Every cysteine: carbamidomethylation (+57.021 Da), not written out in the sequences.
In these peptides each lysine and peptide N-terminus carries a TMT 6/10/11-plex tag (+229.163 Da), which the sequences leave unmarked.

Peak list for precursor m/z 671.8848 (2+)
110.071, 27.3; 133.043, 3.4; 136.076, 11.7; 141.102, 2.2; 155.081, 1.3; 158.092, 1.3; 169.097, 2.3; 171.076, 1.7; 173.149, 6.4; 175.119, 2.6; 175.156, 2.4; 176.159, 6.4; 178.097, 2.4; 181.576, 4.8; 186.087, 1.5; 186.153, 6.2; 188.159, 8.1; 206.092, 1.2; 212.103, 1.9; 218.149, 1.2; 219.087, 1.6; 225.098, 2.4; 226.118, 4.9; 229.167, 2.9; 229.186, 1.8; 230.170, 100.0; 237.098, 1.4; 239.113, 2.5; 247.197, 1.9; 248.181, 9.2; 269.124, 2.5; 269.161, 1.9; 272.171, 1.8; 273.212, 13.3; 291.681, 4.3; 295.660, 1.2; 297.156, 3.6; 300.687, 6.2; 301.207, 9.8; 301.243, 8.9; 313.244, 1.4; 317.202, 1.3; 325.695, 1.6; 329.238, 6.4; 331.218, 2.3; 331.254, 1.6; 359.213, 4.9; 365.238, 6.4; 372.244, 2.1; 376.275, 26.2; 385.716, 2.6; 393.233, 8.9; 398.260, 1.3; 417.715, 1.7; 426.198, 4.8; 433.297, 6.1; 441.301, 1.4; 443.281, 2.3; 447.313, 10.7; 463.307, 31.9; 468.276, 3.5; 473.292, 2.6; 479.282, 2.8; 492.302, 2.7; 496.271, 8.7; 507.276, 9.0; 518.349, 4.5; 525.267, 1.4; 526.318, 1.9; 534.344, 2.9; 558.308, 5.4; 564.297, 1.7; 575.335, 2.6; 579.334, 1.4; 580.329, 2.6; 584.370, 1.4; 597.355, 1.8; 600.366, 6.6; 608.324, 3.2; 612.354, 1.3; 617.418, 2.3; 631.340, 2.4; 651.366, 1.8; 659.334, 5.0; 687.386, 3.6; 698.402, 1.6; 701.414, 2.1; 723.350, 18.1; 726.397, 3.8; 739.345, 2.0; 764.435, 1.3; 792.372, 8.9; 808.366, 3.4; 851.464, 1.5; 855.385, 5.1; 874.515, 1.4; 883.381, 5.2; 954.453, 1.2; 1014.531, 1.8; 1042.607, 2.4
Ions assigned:
376.275	y1 +K
433.297	y2 +G
534.344	y3 +T
764.435	y5 +TE
851.464	y6 +S
1014.531	y7 +Y
329.238	b1 +V
492.302	b2 +Y
579.334	b3 +S
301.243	a1
136.076	Imm-Y
230.170	cleaved tag
Suggested sequence: VYSTETGK
How sure: 0.90
Mods: only the fixed ones
Chemical formula: C54[13C]8H101N11[15N]2O19
Theoretical neutral mass: 1341.7546 Da
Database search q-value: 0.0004
Organism: Mus musculus
Measured neutral mass: 1341.755 Da

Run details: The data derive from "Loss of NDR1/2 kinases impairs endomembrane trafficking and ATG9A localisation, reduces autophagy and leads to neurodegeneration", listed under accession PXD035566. Organism: Mus musculus. Sample conditions: strain: C57BL/6J background; material: hippocampus; time: postnatal day 20; extract: total proteome (phospho-enrichment flow-through), high-pH reversed-phase fraction; tmt mix: 5 control and 5 Ndr1/2 double knockout hippocampi; fraction: high-pH fraction 4. The peptides result from digestion with trypsin. Tandem mass spectra were obtained on Orbitrap Eclipse by means of HCD fragmentation.